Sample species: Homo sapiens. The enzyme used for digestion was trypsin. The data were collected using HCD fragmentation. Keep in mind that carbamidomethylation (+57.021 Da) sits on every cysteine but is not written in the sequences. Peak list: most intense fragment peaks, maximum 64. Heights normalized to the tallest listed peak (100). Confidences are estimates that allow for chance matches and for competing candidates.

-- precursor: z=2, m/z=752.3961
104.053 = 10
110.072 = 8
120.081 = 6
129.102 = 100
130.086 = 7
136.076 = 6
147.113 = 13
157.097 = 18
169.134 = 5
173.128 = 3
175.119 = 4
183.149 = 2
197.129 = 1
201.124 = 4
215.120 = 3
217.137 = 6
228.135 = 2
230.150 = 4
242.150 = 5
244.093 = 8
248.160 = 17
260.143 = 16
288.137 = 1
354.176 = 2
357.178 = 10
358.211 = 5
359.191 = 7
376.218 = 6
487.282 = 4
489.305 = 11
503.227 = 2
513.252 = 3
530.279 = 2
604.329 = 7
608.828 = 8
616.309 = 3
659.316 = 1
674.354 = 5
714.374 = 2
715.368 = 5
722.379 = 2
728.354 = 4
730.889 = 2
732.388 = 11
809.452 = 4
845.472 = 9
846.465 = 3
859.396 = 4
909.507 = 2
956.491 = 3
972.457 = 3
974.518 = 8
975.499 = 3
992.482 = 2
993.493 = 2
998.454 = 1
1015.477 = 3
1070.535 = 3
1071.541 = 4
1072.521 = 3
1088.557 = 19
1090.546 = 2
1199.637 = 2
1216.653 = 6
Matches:
  (carb)-IMKNEIQDLQTK: high, 99%
PTMs: carbamylation on the N-terminus
Formula: C63H110N18O22S
Theoretical neutral mass: 1502.7763 Da
Intensity explained: 78%
Taxon: Homo sapiens
Neutral mass: 1502.778 Da
Explained peaks: 104.05 immonium M | 129.10 a1 | 130.09 y1-NH3 | 147.11 y1 | 157.10 b1 | 230.15 y2-H2O | 242.15 internal IQ | 244.09 internal NE | 248.16 y2 | 260.14 a2 | 288.14 b2 | 357.18 internal NEI | 358.21 y3-H2O | 359.19 y3-NH3 | 376.22 y3 | 489.31 y4 | 503.23 internal MKNE | 513.25 b4-NH3 | 530.28 b4 | 604.33 y5 | 608.83 y10++ | 659.32 b5 | 674.35 y11++ | 714.37 y6-H2O | 715.37 y6-NH3 | 732.39 y6 | 845.47 y7 | 956.49 y8-H2O | 974.52 y8 | 998.45 b8-NH3 | 1015.48 b8 | 1070.54 y9-H2O | 1071.54 y9-NH3 | 1088.56 y9 | 1199.64 y10-NH3 | 1216.65 y10